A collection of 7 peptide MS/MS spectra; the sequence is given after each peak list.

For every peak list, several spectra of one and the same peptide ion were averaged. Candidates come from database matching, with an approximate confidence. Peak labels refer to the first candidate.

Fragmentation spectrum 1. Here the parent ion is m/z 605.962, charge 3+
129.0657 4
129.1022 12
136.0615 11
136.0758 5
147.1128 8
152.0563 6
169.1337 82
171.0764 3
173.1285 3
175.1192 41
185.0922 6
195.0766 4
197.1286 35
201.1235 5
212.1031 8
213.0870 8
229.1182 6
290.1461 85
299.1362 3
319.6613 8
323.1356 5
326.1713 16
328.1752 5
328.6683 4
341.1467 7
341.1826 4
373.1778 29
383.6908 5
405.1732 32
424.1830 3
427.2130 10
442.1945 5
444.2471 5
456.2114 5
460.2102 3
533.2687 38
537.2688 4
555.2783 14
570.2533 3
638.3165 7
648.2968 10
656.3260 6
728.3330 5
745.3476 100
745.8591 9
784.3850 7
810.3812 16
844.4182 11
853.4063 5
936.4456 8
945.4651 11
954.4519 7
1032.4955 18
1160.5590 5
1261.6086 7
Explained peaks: y1 (175.1192); y2 (290.1461); y3 (405.1732); y4 (533.2687); y5 (648.2968); y6 (745.3476); y6^2 (373.1778); y7 (844.4182); y8 (945.4651); y9 (1032.4955); y10 (1160.5590); y11 (1261.6086); y13^2 (745.8591); y14^2 (810.3812); b2 (197.1286); b3 (326.1713); b5 (555.2783); b6 (656.3260); b7 (784.3850); b5-H2O (537.2688); b6-H2O (638.3165); b8-H2O (853.4063); b9-H2O (954.4519); a2 (169.1337); int. TV-CO (173.1285); int. PD-CO (185.0922); int. TV (201.1235); int. PD (213.0870); int. VE (229.1182); int. PDK (341.1826); int. PDKN[+0.9840] (456.2114); int. ETQT (460.2102)
ID: PVETQTQSTVPDKN[+0.9840]DR [0.99]
Mods: deamidation on N14
Elemental formula: C74H122N22O31
Calculated mass: 1814.8646 Da
Organism: Escherichia coli

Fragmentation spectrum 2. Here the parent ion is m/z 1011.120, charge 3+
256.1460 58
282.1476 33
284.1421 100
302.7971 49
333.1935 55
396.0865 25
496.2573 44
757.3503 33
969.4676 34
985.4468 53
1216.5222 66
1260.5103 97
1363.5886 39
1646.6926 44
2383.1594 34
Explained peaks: y2 (333.1935); y3 (496.2573); y9 (1216.5222); y10 (1363.5886); y12 (1646.6926); b6 (757.3503); b8 (985.4468); int. PW-CO (256.1460); int. PW (284.1421)
ID: QYHSQLNNITDAPWFC[+57.0215]GDTTWYWK [0.90]
Mods: carbamidomethylation on C16
Elemental formula: C140H187N35O40S
Calculated mass: 3030.3395 Da
Organism: Escherichia coli

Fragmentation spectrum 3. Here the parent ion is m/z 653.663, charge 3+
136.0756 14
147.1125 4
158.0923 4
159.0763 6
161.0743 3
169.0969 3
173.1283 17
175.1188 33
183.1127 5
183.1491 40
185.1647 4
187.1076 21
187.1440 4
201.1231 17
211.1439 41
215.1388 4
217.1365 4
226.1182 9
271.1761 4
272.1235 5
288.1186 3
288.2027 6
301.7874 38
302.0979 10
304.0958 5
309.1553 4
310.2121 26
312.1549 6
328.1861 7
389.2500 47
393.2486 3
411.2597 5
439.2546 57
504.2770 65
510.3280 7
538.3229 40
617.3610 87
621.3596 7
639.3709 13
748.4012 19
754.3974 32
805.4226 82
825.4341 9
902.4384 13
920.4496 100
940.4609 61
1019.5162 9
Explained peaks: y1 (175.1188); y2 (288.2027); y3 (389.2500); y4 (504.2770); y5 (617.3610); y6 (748.4012); y7 (805.4226); y8 (920.4496); y9 (1019.5162); b2 (211.1439); b3 (310.2121); b4 (439.2546); b5 (538.3229); b6 (639.3709); b7 (754.3974); b8 (825.4341); b9 (940.4609); y1-NH3 (158.0923); y2-NH3 (271.1761); y8-H2O (902.4384); b6-H2O (621.3596); a2 (183.1491); a4 (411.2597); a5 (510.3280); int. VT-CO (173.1283); int. VT-H2O (183.1127); int. TL-CO (187.1440); int. VT (201.1231); int. TL (215.1388); int. VDG (272.1235); int. TDA (288.1186); int. DAD (302.0979); int. DGM (304.0958); int. VEV (328.1861)
ID: PIVEVTDADVDGMLDTLR [0.99]
Mods: none
Elemental formula: C83H139N21O31S
Calculated mass: 1957.9667 Da
Organism: Escherichia coli

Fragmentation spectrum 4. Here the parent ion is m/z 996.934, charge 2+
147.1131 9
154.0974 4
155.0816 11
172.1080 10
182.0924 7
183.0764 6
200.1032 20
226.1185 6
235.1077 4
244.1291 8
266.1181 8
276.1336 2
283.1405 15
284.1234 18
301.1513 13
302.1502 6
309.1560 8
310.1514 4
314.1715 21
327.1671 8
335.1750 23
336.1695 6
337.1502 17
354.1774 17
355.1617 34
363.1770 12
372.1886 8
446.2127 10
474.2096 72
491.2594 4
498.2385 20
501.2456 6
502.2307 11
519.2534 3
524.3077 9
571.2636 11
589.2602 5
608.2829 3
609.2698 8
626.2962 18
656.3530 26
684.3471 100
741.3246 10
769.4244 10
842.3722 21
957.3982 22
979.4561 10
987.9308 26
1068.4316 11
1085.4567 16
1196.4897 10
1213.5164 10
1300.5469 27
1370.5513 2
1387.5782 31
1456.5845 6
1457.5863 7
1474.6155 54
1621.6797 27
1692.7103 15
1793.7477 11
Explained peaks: y1 (147.1131); y3 (335.1750); y4 (498.2385); y5 (626.2962); y6 (741.3246); y7 (842.3722); y8 (957.3982); y9 (1085.4567); y10 (1213.5164); y11 (1300.5469); y12 (1387.5782); y13 (1474.6155); y14 (1621.6797); y15 (1692.7103); b2 (200.1032); b3 (301.1513); b4 (372.1886); b5 (519.2534); y5-NH3 (609.2698); y9-NH3 (1068.4316); y10-NH3 (1196.4897); y12-NH3 (1370.5513); y13-NH3 (1457.5863); b2-H2O (182.0924); b2-NH3 (183.0764); b3-H2O (283.1405); b3-NH3 (284.1234); b4-H2O (354.1774); b4-NH3 (355.1617); b5-H2O (501.2456); b5-NH3 (502.2307); b6-NH3 (589.2602); a2 (172.1080); a5 (491.2594); parent-H2O^2 (987.9308); int. ATA-H2O (226.1185); int. FS (235.1077); int. ATA (244.1291); b3 13C (302.1502)
ID: QATAFSSSQQDTDQYGMK [0.99]
Mods: none
Elemental formula: C82H125N23O33S
Calculated mass: 1991.8531 Da

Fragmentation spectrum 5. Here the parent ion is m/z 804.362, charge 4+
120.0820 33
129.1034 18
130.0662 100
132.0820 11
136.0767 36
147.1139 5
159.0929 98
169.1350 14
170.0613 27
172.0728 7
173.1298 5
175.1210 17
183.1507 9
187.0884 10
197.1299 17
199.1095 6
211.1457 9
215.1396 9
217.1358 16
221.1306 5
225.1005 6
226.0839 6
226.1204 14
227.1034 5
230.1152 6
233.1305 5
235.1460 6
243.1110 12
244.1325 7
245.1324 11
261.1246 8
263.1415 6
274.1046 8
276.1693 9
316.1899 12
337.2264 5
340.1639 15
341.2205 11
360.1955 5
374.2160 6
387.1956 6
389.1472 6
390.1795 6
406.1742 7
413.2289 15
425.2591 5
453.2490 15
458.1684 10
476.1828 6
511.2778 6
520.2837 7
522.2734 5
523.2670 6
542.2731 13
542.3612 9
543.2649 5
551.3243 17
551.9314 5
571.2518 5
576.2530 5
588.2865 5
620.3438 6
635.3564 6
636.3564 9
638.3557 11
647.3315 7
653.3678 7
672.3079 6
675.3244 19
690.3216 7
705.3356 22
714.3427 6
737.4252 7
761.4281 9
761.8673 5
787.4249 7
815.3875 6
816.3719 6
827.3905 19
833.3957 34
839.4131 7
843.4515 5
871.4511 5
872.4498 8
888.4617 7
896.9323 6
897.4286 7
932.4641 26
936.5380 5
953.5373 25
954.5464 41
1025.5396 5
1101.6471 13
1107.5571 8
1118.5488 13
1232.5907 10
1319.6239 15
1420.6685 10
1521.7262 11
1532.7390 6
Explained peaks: y1 (175.1210); y2 (276.1693); y3 (413.2289); y4 (542.2731); y5 (705.3356); y6 (833.3957); y7 (932.4641); y8 (1118.5488); y9 (1232.5907); y10 (1319.6239); y11 (1420.6685); y12 (1521.7262); y14^2 (839.4131); y15^2 (896.9323); b2 (243.1110); b3 (406.1742); y6-H2O (815.3875); y6-NH3 (816.3719); b2-H2O (225.1005); b2-NH3 (226.0839); b3-NH3 (389.1472); b4-NH3 (476.1828); b5-H2O (588.2865); b6-NH3 (690.3216); Y immonium (136.0767); W immonium (159.0929); y15^2 13C (897.4286)
ID: QNYSLTWNGGWDN[+0.9840]GVTTSNWVQYEHTR [0.85]; or QNYSLTWN[+0.9840]GGWDNGVTTSNWVQYEHTR [0.15]
The peaks do not settle the modification site.
Mods: deamidation on N13
Elemental formula: C142H196N40O47
Calculated mass: 3213.4177 Da

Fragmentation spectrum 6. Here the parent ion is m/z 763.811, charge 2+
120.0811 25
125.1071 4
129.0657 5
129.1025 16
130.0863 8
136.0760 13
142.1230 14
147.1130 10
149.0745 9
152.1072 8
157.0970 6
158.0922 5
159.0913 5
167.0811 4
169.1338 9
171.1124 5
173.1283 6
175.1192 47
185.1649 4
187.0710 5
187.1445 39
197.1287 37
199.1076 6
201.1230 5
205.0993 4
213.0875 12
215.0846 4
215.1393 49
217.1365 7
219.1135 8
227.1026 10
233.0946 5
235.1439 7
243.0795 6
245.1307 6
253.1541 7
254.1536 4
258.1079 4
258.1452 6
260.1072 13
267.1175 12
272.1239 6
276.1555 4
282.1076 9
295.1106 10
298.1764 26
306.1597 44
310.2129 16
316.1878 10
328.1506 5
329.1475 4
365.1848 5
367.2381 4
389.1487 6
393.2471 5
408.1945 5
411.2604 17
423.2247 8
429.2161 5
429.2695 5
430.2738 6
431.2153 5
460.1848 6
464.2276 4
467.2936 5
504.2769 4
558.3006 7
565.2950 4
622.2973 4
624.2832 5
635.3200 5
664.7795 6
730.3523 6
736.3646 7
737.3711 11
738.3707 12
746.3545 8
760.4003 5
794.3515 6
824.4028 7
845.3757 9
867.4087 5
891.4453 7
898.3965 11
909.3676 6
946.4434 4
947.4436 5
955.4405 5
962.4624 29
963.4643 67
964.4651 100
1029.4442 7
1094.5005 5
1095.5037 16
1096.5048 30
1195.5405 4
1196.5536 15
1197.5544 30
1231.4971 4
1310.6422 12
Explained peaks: y1 (147.1130); y2 (276.1555); y3 (423.2247); y5 (565.2950); y8 (898.3965); y9 (1029.4442); y11 (1231.4971); y12^2 (664.7795); y1-H2O (129.1025); y1-NH3 (130.0863); y2-H2O (258.1452); F immonium (120.0811)
ID: Q[-17.0265]SPN[+0.9840]SMSDMAAFEK [0.90]
Mods: cyclisation to pyroglutamate on Q1 and deamidation on N4
Elemental formula: C63H95N15O25S2
Calculated mass: 1525.6065 Da

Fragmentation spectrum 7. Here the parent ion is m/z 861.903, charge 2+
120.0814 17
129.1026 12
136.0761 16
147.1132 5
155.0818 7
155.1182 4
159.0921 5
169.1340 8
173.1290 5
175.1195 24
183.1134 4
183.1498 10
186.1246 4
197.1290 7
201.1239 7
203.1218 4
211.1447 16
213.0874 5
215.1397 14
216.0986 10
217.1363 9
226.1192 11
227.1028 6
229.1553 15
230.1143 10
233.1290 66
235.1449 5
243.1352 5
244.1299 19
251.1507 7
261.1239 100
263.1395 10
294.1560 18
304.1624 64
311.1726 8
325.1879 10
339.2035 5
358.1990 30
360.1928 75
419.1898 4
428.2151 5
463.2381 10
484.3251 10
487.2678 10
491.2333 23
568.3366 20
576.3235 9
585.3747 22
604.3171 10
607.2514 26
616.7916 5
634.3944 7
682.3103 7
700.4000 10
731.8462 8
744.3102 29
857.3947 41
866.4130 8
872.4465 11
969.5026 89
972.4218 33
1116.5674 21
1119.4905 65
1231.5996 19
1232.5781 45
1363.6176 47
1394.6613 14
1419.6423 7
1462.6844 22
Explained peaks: y1 (175.1195); y2 (304.1624); y3 (419.1898); y5 (607.2514); y6 (744.3102); y7 (857.3947); y8 (972.4218); y9 (1119.4905); y10 (1232.5781); y10^2 (616.7916); y11 (1363.6176); y11^2 (682.3103); y12 (1462.6844); y12^2 (731.8462); b2 (261.1239); b3 (360.1928); b4 (491.2333); b5 (604.3171); b7 (866.4130); b12 (1419.6423); a2 (233.1290); a4 (463.2381); a5 (576.3235); int. YV-CO (235.1449); int. LH (251.1507); int. YV (263.1395); F immonium (120.0814); Y immonium (136.0761)
ID: PYVMLFDLHGMDER [0.99]
Mods: none
Elemental formula: C77H115N19O22S2
Calculated mass: 1721.7905 Da
Organism: Escherichia coli

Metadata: The sample was taken from Escherichia coli. Tandem mass spectra were obtained by HCD.